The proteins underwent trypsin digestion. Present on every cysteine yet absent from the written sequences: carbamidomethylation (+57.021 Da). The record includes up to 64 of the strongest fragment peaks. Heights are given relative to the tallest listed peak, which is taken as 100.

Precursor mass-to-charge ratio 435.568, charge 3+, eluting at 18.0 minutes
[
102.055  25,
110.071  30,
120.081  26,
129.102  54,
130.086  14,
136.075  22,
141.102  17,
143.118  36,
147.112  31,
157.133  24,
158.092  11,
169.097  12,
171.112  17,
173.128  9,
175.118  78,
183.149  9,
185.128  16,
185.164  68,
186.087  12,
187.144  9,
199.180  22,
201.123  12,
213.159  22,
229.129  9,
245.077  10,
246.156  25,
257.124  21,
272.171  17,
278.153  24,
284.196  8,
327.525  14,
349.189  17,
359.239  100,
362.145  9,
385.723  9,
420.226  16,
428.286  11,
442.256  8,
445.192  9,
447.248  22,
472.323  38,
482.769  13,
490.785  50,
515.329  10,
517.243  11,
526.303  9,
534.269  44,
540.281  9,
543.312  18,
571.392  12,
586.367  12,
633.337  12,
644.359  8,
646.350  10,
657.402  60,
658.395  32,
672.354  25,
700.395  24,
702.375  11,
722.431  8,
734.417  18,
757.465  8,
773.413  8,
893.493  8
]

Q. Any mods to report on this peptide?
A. No, none.

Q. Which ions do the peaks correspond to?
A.
- imm(E), 102.06
- y1-H2O, 129.10
- y1-NH3, 130.09
- y1, 147.11
- y2, 278.15
- y3, 349.19
- y4, 420.23
- b4, 428.29
- y5-NH3, 517.24
- y5, 534.27
- b5, 543.31
- y6, 633.34
- a6, 644.36
- b6, 672.35

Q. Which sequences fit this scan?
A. KVTVDEVNAAMK [99%]

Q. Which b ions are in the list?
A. b4, b5 and b6.

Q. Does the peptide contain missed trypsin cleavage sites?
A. Missed cleavage count: 1; located after K1.

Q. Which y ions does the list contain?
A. y1, y2, y3, y4, y5 and y6.

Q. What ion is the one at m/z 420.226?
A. What appears at m/z 420.226 is y4, namely the last 4 residues (AAMK), charge 1+.